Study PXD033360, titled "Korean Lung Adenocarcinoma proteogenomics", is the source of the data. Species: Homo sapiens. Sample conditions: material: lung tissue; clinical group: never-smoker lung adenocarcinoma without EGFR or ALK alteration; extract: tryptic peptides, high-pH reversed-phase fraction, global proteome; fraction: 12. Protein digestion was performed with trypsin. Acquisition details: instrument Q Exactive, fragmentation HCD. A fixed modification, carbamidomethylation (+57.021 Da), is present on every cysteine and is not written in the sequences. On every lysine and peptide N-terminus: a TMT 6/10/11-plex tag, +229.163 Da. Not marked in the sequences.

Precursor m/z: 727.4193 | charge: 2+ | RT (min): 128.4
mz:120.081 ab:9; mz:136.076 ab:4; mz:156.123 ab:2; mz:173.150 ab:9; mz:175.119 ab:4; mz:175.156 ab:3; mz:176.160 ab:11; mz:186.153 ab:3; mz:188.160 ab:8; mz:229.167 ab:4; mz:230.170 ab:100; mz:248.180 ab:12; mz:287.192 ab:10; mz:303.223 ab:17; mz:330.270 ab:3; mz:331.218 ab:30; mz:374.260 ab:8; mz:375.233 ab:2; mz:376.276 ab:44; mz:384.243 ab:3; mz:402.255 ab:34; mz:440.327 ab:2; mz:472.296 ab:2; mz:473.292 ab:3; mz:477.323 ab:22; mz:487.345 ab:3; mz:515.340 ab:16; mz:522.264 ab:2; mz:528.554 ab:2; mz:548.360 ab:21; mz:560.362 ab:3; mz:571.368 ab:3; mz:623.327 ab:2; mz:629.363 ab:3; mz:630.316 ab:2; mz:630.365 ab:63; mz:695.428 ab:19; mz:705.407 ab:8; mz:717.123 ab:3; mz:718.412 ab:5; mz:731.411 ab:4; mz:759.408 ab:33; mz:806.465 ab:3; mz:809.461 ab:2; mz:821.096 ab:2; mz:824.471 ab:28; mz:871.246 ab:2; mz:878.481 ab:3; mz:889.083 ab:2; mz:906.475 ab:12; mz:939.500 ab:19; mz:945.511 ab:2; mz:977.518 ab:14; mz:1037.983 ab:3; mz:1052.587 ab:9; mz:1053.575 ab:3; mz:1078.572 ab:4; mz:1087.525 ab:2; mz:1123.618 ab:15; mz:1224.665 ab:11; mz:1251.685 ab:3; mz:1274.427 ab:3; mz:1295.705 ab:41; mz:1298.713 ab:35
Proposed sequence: TALDEFATK
Chance of being right: 0.99
Modified residues: only the fixed ones
Elemental formula: C60[13C]8H110N12[15N]2O20
Precursor mass error: +0.7 ppm
Bond coverage: 8 of 8
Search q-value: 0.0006
From protein: Spectrin alpha chain, non-erythrocytic 1 (SPTAN1, Q13813)
Taxon: Homo sapiens
Measured neutral mass: 1452.824 Da
Order taken from the database: none
Annotation:
immonium F: 120.081
intact tag: 230.170
a1: 303.223
b1: 331.218
a2: 374.260
y1: 376.276
b2-H2O: 384.243
b2: 402.255
y2: 477.323
a3: 487.345
b3: 515.340
y3: 548.360
b4: 630.365
y4: 695.428
prec-H2O++: 718.412
a5: 731.411
b5: 759.408
y5-H2O: 806.465
y5: 824.471
a6: 878.481
b6: 906.475
y6: 939.500
b7: 977.518
y7: 1052.587
y8: 1123.618